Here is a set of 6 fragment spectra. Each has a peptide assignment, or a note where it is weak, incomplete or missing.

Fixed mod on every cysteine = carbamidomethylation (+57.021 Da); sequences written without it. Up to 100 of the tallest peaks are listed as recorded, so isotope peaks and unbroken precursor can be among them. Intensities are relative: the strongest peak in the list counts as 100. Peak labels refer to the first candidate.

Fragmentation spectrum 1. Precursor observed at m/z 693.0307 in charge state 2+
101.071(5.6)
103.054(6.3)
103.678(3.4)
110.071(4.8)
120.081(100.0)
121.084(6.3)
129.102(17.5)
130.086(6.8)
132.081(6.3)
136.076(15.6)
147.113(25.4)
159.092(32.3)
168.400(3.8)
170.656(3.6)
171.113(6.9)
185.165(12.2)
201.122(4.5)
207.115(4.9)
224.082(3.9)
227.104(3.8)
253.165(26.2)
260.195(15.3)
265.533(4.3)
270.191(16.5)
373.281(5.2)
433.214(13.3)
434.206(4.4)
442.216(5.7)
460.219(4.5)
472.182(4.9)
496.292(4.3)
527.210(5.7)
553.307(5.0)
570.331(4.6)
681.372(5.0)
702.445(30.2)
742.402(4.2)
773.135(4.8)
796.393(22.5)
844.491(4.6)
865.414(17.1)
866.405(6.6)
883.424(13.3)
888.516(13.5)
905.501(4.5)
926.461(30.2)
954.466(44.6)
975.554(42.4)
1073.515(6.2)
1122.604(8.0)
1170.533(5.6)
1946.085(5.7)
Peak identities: nothing assigned
Putative IDs: unknown

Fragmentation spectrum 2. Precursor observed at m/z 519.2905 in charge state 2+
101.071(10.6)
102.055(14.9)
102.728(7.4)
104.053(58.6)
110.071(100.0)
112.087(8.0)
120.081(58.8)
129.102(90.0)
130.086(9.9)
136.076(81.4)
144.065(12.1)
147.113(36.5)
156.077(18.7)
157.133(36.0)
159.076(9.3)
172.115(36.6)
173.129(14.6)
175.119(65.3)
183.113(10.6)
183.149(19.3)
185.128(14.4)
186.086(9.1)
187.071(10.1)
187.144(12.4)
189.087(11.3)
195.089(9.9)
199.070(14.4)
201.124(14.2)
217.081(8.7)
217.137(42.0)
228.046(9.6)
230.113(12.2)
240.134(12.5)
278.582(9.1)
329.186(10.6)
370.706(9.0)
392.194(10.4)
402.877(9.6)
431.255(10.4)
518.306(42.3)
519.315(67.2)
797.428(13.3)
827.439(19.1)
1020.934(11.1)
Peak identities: nothing assigned
Putative IDs: unknown

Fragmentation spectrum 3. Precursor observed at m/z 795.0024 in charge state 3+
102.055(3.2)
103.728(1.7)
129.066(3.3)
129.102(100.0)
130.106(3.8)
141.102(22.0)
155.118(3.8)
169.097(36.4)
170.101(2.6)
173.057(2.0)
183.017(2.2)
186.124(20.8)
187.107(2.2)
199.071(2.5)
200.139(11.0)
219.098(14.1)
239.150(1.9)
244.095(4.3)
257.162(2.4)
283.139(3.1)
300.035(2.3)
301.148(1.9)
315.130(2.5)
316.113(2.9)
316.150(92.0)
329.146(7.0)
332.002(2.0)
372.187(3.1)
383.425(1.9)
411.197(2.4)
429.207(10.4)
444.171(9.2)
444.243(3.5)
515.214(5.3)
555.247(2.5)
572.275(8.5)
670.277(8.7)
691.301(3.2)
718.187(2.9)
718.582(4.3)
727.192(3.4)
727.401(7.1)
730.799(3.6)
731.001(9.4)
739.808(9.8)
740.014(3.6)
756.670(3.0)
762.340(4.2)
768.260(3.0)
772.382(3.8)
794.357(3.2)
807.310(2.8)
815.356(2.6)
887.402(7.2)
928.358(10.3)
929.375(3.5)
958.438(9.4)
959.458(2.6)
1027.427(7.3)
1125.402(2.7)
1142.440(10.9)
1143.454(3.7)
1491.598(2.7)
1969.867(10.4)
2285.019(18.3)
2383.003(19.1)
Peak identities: nothing assigned
Putative IDs: no confident match

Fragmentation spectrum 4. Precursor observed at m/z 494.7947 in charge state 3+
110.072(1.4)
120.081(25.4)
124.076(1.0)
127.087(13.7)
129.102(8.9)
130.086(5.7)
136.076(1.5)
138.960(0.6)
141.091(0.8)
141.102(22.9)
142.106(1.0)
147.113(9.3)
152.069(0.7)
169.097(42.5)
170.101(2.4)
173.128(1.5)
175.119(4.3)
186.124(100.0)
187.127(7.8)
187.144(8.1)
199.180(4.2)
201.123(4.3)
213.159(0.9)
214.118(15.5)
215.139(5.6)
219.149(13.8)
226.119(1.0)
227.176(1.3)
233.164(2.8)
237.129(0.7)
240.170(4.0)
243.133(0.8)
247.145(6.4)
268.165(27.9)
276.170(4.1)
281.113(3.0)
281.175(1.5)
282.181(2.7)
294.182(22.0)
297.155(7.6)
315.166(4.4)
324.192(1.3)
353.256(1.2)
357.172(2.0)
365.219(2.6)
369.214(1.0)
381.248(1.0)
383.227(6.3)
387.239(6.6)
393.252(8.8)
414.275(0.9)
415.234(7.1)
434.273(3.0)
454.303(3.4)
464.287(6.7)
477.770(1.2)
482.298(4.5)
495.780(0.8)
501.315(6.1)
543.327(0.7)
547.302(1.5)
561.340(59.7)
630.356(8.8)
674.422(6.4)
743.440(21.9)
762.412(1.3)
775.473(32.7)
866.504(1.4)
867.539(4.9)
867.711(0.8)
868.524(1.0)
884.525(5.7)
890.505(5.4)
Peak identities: nothing assigned
Putative IDs: none found

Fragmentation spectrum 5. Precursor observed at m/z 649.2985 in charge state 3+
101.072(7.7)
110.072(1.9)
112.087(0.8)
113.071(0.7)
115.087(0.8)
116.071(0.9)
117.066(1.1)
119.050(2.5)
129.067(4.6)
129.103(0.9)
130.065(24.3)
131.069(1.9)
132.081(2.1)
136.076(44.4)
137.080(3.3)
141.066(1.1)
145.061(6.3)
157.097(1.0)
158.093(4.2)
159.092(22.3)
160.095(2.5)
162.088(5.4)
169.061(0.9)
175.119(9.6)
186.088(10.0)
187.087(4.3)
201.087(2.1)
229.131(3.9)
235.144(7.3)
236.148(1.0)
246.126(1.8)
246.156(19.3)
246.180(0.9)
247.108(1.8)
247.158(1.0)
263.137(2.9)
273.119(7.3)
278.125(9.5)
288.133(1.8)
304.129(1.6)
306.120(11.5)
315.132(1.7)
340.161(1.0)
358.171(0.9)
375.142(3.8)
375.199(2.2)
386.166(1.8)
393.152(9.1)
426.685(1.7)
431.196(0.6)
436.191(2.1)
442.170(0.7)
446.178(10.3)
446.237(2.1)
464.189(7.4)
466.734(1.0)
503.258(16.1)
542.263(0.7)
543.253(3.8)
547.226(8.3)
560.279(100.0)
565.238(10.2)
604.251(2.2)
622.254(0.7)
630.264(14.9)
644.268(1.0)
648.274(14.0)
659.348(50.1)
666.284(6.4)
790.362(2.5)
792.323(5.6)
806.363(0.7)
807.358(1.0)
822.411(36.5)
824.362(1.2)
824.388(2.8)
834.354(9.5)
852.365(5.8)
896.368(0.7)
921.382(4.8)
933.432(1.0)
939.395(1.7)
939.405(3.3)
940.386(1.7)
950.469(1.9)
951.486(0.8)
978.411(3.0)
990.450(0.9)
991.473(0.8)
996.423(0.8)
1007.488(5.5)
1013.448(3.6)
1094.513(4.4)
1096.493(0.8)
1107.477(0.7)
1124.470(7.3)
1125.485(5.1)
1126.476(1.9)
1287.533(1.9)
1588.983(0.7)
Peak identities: y1 at 175.119; y2 at 246.156; y7 at 852.365; y7++ at 426.685; b6++ at 246.126; b11 at 1094.513; b15++ at 807.358; y1-NH3 at 158.093; y2-NH3 at 229.131; y5-NH3 at 560.279; y7-H2O at 834.354; immonium H at 110.072; immonium R-NH3 at 112.087; y2 M+1 at 247.158
Putative IDs:
1. AHAGPGAFKCPDCPFSAR 40%

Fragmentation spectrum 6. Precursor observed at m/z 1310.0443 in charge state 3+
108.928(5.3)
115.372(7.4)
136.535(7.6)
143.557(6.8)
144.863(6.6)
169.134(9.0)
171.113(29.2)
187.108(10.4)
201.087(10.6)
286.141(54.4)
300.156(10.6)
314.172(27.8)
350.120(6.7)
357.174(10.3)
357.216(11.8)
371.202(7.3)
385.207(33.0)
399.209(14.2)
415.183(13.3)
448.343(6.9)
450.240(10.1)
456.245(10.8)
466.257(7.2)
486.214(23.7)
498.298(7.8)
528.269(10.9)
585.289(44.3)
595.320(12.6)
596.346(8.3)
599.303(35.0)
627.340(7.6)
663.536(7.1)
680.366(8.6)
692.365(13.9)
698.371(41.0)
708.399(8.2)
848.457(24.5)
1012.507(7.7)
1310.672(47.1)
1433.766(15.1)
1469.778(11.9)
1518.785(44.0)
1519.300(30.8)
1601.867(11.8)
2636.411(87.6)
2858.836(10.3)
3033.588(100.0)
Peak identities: y4 at 450.240; y6 at 692.365; y8 at 848.457; y15 at 1601.867; y25 at 2636.411; b2 at 171.113; b3 at 286.141; b4 at 385.207; b5 at 456.245; b6 at 585.289; b7 at 698.371; b7-H2O at 680.366; a4 at 357.216; internal-AE at 201.087; internal-VAE at 300.156; internal-VDV at 314.172; internal-DVAE at 415.183; internal-PVPPGF at 595.320
Putative IDs:
1. AVDVAELPVPPGFPPIQGLEATKPTQQSLVGVLETAMK 90%
PTMs: none
Precursor mass error: +1.1 ppm
Matched intensity: 49%
Bonds covered: 11 of 37

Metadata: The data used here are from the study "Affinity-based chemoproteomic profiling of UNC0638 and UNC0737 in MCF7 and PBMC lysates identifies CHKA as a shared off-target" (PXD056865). organism=Homo sapiens. The digesting enzyme was trypsin. The data come from Q Exactive. These are deconvoluted peaks, so an ion of higher charge, the precursor included, can appear at its 1+ m/z.